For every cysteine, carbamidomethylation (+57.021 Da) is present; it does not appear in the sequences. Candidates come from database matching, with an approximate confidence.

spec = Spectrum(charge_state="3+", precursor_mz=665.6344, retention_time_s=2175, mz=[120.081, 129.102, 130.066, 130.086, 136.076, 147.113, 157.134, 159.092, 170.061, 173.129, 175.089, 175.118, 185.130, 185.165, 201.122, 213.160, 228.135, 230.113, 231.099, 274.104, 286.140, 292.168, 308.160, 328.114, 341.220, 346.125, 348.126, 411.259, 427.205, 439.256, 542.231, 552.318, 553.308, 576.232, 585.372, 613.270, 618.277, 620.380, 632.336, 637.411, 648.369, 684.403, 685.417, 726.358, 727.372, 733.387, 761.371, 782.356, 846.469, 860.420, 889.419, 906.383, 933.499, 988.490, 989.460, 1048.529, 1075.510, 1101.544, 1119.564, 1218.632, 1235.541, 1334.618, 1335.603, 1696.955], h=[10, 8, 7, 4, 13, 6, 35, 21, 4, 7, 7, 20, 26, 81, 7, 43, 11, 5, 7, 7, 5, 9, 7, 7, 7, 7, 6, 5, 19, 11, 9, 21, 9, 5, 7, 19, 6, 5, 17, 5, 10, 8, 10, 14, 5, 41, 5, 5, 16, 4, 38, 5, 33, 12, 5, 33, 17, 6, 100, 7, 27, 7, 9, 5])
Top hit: LAMDTEVCSVYLADHDR
Confidence in the match: 99%
Formula: C83H131N23O30S2
Precursor error: -3.0 ppm
Intensity explained: 29%
Bond coverage: 11 of 16
From protein: Phosphoenolpyruvate-dependent phosphotransferase system (ptsP, P37177)
Location: 31-47
Species: Escherichia coli
Cleavage: one end was not made by the enzyme
Residues the ladder does not order: L1-A2, M3-E6, H15-D16
Annotation: 889.419 [y7+], 157.134 [a2+], 1235.541 [y10+], 185.130 [b2+], 175.118 [y1+], 613.270 [y5+], 427.205 [y3+], 1075.510 [y9+], 726.358 [y6+], 136.076 [Y immonium], 988.490 [y8+], 542.231 [y4+], 346.125 [int DTE], 328.114 [int DTE-H2O], 1334.618 [y11+], 618.277 [y10++]

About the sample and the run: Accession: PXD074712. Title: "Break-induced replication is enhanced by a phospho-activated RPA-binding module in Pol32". The study's record names Escherichia coli and Saccharomyces cerevisiae. Experimental condition: material: recombinant Trx-Pol32 RBM (aa 248-264) fusion protein expressed in E. coli; treatment: in vitro kinase reaction with TAP-tagged Cka2. Enzyme used for proteolysis: trypsin. Data were collected with HCD fragmentation on Orbitrap Exploris 480.